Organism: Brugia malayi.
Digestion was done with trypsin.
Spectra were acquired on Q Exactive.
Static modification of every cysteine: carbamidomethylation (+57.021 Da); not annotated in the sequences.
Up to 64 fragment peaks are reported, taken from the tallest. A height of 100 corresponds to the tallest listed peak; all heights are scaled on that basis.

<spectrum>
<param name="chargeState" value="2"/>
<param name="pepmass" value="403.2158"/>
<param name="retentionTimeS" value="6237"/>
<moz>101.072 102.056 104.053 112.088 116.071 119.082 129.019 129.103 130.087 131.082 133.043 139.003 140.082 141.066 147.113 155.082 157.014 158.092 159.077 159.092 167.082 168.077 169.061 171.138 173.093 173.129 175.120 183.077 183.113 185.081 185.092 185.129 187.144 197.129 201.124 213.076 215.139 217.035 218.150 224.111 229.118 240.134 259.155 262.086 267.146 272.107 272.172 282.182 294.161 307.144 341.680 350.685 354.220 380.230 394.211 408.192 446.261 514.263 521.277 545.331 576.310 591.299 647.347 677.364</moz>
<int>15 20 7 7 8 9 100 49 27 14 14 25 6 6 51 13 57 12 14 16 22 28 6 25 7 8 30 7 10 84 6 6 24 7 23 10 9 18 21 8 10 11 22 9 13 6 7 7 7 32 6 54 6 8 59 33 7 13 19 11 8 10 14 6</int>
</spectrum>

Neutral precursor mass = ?
First m/z − 1.00728, then × 2: 804.417 Da.

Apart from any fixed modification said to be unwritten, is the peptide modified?
The answer is no.

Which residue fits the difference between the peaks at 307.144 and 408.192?
The separation is 101.048, consistent with threonine (T) at residue mass 101.048.

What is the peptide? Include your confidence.
QGVLTCK (very strong)

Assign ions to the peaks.
101.072 a1; 129.103 y1-H2O; 130.087 y1-NH3; 133.043 imm(C(cam)); 147.113 y1; 158.092 a2; 168.077 b2-H2O; 169.061 b2-NH3; 267.146 b3-H2O; 307.144 y2; 380.230 b4-H2O; 394.211 prec-H2O^2; 408.192 y3; 521.277 y4; 677.364 y6

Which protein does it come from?
non-specific serine/threonine protein kinase (bma-unc-22, A0A0K0JSP5), residues 835 to 841.

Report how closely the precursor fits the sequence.
The expected m/z is 403.2155, making the error +0.8 ppm.

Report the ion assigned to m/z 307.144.
The peak at m/z 307.144 is assigned to y2, which represents the last 2 residues (CK), charge 1+.